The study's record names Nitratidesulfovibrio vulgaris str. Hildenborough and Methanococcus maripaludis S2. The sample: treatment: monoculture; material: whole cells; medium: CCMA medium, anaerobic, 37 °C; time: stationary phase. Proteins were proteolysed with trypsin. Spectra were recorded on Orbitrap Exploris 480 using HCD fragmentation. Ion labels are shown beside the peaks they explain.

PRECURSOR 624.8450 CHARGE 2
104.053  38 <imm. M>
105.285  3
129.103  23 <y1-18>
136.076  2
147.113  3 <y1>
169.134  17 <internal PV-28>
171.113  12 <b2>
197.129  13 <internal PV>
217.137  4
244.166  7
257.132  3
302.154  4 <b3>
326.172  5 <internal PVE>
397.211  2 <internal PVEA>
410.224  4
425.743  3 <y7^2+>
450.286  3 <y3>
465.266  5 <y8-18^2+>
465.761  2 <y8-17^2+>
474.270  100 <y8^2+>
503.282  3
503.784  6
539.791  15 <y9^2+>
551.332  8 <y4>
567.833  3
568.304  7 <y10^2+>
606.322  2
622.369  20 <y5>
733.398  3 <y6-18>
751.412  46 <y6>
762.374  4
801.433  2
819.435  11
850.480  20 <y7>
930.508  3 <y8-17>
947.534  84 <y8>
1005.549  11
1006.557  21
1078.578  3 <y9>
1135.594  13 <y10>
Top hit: IGMPVEATFRK (prob. 99%)
Molecular formula: C56H93N15O15S
Calculated monoisotopic mass: 1247.6696 Da
Error: +4.7 ppm
Matched intensity: 84%
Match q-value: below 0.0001
Organism: Methanococcus maripaludis
Measured neutral mass: 1247.675 Da
Residues whose order the peaks leave open: F9-R10